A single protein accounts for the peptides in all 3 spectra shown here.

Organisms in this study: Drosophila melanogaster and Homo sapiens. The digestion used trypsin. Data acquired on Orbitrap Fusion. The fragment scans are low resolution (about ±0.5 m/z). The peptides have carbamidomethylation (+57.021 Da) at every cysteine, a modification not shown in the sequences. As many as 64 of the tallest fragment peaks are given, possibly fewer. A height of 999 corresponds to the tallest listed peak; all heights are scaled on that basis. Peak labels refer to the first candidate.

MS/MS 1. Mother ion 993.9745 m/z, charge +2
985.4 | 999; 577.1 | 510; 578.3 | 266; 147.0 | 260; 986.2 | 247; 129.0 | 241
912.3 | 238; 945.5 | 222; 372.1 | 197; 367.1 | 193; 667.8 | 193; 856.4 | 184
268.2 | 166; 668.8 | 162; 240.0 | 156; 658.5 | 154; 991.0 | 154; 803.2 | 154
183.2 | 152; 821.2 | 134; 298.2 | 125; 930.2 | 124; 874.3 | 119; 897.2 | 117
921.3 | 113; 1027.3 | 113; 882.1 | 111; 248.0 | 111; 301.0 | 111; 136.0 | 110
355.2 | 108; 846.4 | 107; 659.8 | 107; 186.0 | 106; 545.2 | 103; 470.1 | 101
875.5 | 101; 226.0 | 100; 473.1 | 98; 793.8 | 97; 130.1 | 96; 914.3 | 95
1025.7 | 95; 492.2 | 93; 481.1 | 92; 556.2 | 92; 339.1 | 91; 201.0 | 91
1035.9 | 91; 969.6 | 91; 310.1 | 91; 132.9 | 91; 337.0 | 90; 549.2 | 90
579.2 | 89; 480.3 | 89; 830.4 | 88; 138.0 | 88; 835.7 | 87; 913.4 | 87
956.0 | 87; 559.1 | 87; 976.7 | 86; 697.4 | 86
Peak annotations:
* 129.0 = y_1-H2O
* 136.0 = immonium Y
* 147.0 = y_1
* 248.0 = a_2
* 310.1 = y_2
* 367.1 = y_3
* 480.3 = y_4
* 577.1 = y_5
* 856.4 = y_15++
* 945.5 = y_9
* 985.4 = p-H2O++
Call: QFCTGEYRPDGVPIGYK [99%]

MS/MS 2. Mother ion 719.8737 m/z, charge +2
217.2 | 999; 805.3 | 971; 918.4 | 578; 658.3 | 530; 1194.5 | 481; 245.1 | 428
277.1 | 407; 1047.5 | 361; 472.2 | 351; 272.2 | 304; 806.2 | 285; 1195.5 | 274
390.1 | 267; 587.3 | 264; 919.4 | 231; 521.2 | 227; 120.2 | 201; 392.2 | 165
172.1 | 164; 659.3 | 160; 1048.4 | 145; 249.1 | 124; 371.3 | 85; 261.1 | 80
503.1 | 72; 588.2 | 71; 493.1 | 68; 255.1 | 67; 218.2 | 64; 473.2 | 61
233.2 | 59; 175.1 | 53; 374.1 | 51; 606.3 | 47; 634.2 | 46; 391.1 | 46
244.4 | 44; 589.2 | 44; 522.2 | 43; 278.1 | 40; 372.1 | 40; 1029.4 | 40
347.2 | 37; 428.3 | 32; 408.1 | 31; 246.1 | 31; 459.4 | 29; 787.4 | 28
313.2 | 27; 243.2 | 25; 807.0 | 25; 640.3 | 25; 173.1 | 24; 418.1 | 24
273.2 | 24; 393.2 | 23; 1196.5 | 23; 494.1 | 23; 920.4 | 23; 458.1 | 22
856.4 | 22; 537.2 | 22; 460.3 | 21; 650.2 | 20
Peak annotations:
* 120.2 = immonium F
* 175.1 = y_1
* 217.2 = a_2
* 245.1 = b_2
* 255.1 = y_2-NH3
* 272.2 = y_2
* 371.3 = y_3
* 374.1 = b_3-H2O
* 392.2 = b_3
* 393.2 = b_3 isotope
* 472.2 = y_4
* 473.2 = y_4 isotope
* 493.1 = a_4
* 503.1 = b_4-H2O
* 521.2 = b_4
* 522.2 = b_4 isotope
* 587.3 = y_5
* 588.2 = y_5 isotope
* 606.3 = a_5
* 634.2 = b_5
* 640.3 = y_6-H2O
* 658.3 = y_6
* 659.3 = y_6 isotope
* 787.4 = y_7-H2O
* 805.3 = y_7
* 806.2 = y_7 isotope
* 918.4 = y_8
* 919.4 = y_8 isotope
* 1029.4 = y_9-H2O
* 1047.5 = y_9
* 1048.4 = y_9 isotope
* 1194.5 = y_10
* 1195.5 = y_10 isotope
Call: MIFELFADTVPR [99%]

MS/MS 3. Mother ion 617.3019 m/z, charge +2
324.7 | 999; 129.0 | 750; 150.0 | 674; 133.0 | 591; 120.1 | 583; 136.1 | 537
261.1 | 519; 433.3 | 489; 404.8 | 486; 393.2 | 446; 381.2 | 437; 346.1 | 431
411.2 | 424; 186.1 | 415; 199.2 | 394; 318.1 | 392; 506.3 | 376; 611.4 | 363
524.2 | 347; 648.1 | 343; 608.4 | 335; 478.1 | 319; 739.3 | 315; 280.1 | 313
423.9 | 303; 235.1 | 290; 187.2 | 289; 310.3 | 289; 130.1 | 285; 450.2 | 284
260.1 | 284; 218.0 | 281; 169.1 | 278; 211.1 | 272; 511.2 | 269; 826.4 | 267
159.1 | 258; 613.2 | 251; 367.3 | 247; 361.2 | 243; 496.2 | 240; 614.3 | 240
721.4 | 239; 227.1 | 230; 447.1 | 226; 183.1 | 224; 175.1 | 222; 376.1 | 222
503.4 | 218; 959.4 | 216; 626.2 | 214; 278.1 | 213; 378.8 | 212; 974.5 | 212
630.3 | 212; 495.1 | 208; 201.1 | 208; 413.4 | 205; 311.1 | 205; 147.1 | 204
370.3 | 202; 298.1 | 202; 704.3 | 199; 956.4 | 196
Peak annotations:
* 150.0 = y_1
* 183.1 = a_2
* 211.1 = b_2
* 260.1 = y_2-H2O
* 278.1 = y_2
* 310.3 = b_3
* 393.2 = b_4-H2O
* 411.2 = b_4
* 495.1 = y_4
* 506.3 = b_5-H2O
* 524.2 = b_5
* 608.4 = p-H2O++
* 611.4 = b_6
* 721.4 = b_7-H2O
* 739.3 = b_7
* 956.4 = b_9
Call: LPVTISQCGQM [99%]

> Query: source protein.
Peptidyl-prolyl cis-trans isomerase (Dmel\CG17266, Q4V5H1, Drosophila melanogaster).

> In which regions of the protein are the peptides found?
MIFELFADTVPR (33-44), QFCTGEYRPDGVPIGYK (51-67), LPVTISQCGQM (173-183).

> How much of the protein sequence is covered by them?
In residues: 40 of 183, or 22%.